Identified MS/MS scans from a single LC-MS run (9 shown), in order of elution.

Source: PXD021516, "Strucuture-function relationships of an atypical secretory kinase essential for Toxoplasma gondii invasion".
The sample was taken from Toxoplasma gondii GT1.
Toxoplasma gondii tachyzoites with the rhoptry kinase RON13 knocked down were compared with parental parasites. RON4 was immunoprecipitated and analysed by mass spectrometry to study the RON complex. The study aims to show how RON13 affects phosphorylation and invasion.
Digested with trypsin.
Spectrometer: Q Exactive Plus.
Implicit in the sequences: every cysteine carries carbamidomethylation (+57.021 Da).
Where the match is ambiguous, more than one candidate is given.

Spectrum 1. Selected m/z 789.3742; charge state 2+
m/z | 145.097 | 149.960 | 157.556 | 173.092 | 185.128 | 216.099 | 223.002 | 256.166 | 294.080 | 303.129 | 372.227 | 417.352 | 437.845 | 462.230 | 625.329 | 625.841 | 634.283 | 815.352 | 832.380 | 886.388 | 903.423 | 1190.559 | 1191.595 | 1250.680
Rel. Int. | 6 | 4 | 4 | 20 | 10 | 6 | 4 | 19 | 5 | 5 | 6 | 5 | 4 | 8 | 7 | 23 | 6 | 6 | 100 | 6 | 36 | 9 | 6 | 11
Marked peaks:
145.097 a2
173.092 b2
185.128 internal LA
216.099 internal SQ
303.129 internal SQS
462.230 y4
634.283 y6
815.352 y8-NH3
832.380 y8
886.388 y9-NH3
903.423 y9
1190.559 y12
Candidate peptides: {"TASQSSLAPTGDNNSK": "90%"}
Monoisotopic mass: 1576.7329 Da; Cleavages seen: 6 of 15

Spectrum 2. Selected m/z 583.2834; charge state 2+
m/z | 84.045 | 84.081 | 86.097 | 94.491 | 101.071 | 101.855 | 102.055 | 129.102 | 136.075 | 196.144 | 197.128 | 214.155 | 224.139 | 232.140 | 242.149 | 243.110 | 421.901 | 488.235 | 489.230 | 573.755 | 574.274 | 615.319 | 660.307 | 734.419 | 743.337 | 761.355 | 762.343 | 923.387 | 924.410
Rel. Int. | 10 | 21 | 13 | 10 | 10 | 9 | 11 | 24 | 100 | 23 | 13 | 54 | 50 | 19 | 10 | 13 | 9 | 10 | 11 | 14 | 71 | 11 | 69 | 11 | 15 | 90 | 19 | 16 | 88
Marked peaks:
84.045 imm(E-H2O)
86.097 imm(L/I)
101.071 a1
102.055 imm(E)
136.075 imm(Y)
214.155 a2
224.139 b2-H2O
232.140 y2
242.149 b2
243.110 internal NQ
489.230 b4-NH3
574.274 precursor-H2O++
660.307 y6
743.337 y7-H2O
761.355 y7
924.410 y8
Candidate peptides: {"QLYTGNQEGR": "90%"}
Monoisotopic mass: 1164.5523 Da; Cleavages seen: 4 of 9; From protein: Elongation factor 2 family protein (TGGT1_286080, S7UP08)

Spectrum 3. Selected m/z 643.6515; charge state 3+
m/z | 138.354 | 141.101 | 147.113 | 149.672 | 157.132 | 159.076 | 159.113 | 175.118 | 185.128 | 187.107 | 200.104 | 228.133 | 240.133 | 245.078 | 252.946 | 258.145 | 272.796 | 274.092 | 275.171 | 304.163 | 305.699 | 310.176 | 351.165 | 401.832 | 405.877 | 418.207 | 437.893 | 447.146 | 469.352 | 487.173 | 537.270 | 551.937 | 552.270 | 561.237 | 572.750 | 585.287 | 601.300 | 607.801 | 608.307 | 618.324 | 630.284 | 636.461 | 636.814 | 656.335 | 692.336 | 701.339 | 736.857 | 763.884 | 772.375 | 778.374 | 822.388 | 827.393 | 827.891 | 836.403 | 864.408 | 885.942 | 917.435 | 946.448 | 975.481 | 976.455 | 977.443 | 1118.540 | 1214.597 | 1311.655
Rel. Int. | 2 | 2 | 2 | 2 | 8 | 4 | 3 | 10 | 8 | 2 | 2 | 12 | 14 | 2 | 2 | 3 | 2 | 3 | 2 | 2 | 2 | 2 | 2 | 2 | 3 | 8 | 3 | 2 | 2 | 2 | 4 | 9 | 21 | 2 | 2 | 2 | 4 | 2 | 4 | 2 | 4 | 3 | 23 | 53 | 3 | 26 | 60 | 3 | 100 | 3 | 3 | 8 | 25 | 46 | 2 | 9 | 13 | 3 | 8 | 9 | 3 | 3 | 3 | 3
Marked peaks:
159.076 b2
159.113 internal SV-CO
175.118 y1
187.107 internal SV
200.104 internal QA
228.133 internal VQ
240.133 b3-H2O
258.145 b3
304.163 y2
418.207 y4
537.270 y10++
601.300 y11++
636.814 y12++
692.336 y13-H2O++
701.339 y13++
736.857 y14++
772.375 y15++
827.393 y16-H2O++
827.891 y16-NH3++
836.403 y16++
885.942 y17++
917.435 y9
Candidate peptides: {"ASVQAAEAQRPSSVEGGER": "99%"}
Monoisotopic mass: 1927.9348 Da; Cleavages seen: 12 of 18; From protein: Sec16 Sec23-binding domain-containing protein (TGGT1_294730, S7UIX0)

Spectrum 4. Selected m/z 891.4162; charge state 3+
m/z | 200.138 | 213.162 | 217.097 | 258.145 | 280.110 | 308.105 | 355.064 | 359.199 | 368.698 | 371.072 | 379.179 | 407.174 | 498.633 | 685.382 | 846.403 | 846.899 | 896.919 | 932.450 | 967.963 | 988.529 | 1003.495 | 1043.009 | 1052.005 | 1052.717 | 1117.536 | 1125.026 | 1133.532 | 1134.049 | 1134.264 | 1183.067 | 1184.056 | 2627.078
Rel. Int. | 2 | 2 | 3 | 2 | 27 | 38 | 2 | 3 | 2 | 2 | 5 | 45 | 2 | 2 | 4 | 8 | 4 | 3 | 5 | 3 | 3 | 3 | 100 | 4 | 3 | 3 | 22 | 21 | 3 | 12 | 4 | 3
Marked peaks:
280.110 a2
308.105 b2
379.179 a3
407.174 b3
846.403 y16++
846.899 y16++ iso1
896.919 y17++
932.450 y18++
967.963 y19++
1003.495 y20++
1043.009 y21-H2O++
1052.005 y21++
1125.026 y22-NH3++
1133.532 y22++
1183.067 y23++
Candidate peptides: {"CFVYPAAATPYGACASAGAQEPTRR": "90%"}
Monoisotopic mass: 2671.2271 Da; Cleavages seen: 8 of 24; From protein: Uncharacterized protein (TGGT1_313380, A0A125YKB3)

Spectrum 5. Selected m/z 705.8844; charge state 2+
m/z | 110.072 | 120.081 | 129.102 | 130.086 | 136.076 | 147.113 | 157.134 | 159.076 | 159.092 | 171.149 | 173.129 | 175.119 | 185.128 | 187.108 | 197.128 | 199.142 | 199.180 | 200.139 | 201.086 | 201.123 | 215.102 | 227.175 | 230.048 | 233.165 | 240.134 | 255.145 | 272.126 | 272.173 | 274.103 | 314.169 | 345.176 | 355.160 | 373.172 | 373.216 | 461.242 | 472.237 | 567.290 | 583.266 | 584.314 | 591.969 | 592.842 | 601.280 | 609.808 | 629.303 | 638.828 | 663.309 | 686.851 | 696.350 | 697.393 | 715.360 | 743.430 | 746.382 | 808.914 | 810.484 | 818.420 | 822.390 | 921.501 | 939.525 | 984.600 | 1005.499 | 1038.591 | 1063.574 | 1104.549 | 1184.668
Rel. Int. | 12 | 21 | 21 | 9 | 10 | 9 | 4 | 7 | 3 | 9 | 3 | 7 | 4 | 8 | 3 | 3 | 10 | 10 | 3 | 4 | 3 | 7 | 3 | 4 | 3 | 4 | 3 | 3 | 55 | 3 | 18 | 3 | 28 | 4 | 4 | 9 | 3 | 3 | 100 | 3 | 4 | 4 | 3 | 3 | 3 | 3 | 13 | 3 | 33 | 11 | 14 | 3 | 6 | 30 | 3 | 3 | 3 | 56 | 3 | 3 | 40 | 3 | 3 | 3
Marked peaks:
159.076 b2
171.149 internal VV-CO
175.119 y1
187.108 internal DV-CO
199.142 internal VV
199.180 internal LL-CO
215.102 internal DV
227.175 internal LL
255.145 y2-NH3
272.126 internal GDV
272.173 y2
274.103 b3
314.169 internal DVV
345.176 a4
355.160 b4-H2O
373.172 b4
472.237 b5
567.290 y6-NH3
583.266 b6-H2O
584.314 y6
601.280 b6
696.350 b7-H2O
697.393 y7
810.484 y8
939.525 y9
1038.591 y10
Candidate peptides: {"TGDVVELLPSGAPR": "99%"}
Monoisotopic mass: 1409.7514 Da; Cleavages seen: 9 of 13; From protein: AMP-binding enzyme domain-containing protein (TGGT1_247760, S7WH93)

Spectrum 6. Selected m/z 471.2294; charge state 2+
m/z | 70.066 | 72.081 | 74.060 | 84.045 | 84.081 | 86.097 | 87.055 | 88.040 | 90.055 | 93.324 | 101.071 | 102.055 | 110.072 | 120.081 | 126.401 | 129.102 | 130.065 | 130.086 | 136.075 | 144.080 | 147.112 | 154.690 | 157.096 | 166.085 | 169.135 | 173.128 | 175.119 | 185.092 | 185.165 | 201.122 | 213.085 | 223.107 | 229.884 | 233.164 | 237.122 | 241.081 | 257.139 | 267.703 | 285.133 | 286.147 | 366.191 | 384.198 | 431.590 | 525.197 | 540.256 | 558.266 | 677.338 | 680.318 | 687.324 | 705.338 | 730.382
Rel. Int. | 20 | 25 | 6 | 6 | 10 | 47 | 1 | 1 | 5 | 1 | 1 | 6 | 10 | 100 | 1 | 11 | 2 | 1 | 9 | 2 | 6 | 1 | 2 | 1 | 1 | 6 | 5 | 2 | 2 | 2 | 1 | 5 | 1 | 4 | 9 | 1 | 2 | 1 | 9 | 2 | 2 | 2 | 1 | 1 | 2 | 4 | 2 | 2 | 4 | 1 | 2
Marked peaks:
72.081 imm(V)
90.055 y1
110.072 imm(H)
120.081 imm(F)
237.122 y2
257.139 a2
285.133 b2
366.191 b3-H2O
384.198 b3
540.256 b5-H2O
558.266 b5
677.338 a6
687.324 b6-H2O
705.338 b6
Candidate peptides: {"HFVSSFFA": "99%"}
Monoisotopic mass: 940.4443 Da; Cleavages seen: 5 of 7; From protein: Holocytochrome c-type synthase (TGGT1_293390, A0A125YRJ3)

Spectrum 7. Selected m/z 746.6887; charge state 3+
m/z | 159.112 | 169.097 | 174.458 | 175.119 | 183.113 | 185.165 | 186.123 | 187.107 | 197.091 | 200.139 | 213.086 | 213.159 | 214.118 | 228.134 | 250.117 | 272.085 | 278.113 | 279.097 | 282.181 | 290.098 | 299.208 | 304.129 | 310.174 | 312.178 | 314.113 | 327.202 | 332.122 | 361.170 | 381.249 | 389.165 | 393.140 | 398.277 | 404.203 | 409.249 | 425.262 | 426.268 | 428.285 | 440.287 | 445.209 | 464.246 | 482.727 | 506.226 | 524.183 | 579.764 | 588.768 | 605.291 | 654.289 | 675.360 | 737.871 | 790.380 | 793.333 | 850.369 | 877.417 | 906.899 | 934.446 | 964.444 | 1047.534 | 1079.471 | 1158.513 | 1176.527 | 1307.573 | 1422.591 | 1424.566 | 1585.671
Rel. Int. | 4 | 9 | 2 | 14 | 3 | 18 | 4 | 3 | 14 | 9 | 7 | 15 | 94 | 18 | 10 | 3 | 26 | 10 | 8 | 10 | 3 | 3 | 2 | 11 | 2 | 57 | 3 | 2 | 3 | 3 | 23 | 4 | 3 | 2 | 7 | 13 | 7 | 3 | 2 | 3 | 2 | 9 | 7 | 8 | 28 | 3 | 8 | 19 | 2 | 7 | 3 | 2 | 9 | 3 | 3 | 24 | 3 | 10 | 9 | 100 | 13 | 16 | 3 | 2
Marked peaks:
175.119 y1
185.165 internal IV-CO
186.123 a2
197.091 b2-NH3
200.139 internal NI-CO
213.086 internal PD
213.159 internal IV
214.118 b2
228.134 internal NI
250.117 internal NY-CO
272.085 internal DSS-H2O
278.113 internal NY
279.097 internal YD
290.098 internal DSS
299.208 a3
310.174 b3-NH3
312.178 y2
327.202 b3
393.140 internal NYD
398.277 a4
409.249 b4-NH3
425.262 y3
426.268 b4
440.287 internal NIVI
482.727 y8++
506.226 internal INYD
524.183 internal NYDM
579.764 y10-H2O++
588.768 y10++
654.289 y11++
675.360 y5
790.380 y6
793.333 y13++
877.417 y7
906.899 y15++
964.444 y8
1079.471 y9
1158.513 y10-H2O
1176.527 y10
1307.573 y11
1422.591 y12
1585.671 y13
Candidate peptides: {"VNIVINYDMPDSSDSYLHR": "99%"}
Monoisotopic mass: 2237.0423 Da; Cleavages seen: 15 of 18; From protein: RNA helicase (TGGT1_216860, A0A125YNR1)

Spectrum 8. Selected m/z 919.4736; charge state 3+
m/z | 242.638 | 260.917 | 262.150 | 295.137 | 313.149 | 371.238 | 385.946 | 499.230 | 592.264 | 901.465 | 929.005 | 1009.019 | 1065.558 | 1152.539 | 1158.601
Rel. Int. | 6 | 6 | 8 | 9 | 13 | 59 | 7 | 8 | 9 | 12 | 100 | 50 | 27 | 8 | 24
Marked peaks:
295.137 b4-H2O
313.149 b4
371.238 y3
499.230 internal PSQW
929.005 y17++
1009.019 y18++
1065.558 y19++
1158.601 y20++
Candidate peptides: {"GAPSQWICPPPEMRPPGTVLVDPVR": "90%"}
Monoisotopic mass: 2755.3938 Da; Cleavages seen: 6 of 24; From protein: Putative alpha-glucan water dikinase 1 (TGGT1_214260, S7UQ91)

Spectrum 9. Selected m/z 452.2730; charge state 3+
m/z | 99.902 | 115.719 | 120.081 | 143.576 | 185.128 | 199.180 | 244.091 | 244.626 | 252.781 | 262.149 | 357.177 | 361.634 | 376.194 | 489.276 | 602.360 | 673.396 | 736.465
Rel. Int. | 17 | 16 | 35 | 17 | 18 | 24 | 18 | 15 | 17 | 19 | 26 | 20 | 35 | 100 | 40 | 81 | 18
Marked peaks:
185.128 internal AL
199.180 a2
244.091 internal QD
262.149 y2
357.177 internal IQD
376.194 y3
489.276 y4
602.360 y5
673.396 y6
Candidate peptides: {"LIQDIVALLNSR": "90%"}
Monoisotopic mass: 1353.7980 Da; Cleavages seen: 5 of 11; From protein: GDA1/CD39 (Nucleoside phosphatase) family protein (TGGT1_277720, S7V0B7)